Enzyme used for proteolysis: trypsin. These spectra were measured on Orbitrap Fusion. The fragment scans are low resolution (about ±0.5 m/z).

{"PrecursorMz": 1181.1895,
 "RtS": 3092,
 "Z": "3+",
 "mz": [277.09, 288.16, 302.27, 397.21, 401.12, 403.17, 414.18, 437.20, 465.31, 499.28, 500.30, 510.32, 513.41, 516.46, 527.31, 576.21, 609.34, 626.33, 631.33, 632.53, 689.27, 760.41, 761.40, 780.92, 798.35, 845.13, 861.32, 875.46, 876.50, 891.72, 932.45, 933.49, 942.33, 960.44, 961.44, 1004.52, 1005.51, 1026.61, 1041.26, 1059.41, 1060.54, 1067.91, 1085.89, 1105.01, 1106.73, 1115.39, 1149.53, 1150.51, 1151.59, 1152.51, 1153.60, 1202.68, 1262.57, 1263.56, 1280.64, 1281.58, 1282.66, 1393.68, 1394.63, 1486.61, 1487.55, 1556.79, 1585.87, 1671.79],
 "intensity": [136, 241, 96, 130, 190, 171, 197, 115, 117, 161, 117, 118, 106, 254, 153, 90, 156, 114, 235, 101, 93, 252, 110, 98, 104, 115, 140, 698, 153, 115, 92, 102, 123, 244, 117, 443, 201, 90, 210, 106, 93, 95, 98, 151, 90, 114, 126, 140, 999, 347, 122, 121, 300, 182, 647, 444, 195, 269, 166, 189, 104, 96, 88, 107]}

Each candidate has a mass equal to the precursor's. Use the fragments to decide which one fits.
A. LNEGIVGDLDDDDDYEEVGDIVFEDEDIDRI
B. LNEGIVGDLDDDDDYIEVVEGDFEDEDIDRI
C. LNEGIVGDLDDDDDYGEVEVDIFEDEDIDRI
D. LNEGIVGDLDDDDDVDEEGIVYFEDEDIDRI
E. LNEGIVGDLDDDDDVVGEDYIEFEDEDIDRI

Best fit: E

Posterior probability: 99%
Assignments: y2 (288.16), y3 (403.17), y4 (516.46), y5 (631.33), y6 (760.41), y7 (875.46), y8 (1004.52), y9 (1151.59), y10 (1280.64), y11 (1393.68), y12 (1556.79), y13 (1671.79), y18++ (1085.89), b4 (414.18), b5 (527.31), b6 (626.33), b8 (798.35), b10 (1026.61), b14 (1486.61), y10-H2O (1262.57), b4-NH3 (397.21), b5-NH3 (510.32), b6-NH3 (609.34), y4-NH3 or a5 (499.28), y5 isotope (632.53), y6 isotope (761.40), y7 isotope (876.50), y8 isotope (1005.51), y9 isotope (1152.51), y10 isotope (1281.58), y11 isotope (1394.63), b14 isotope (1487.55)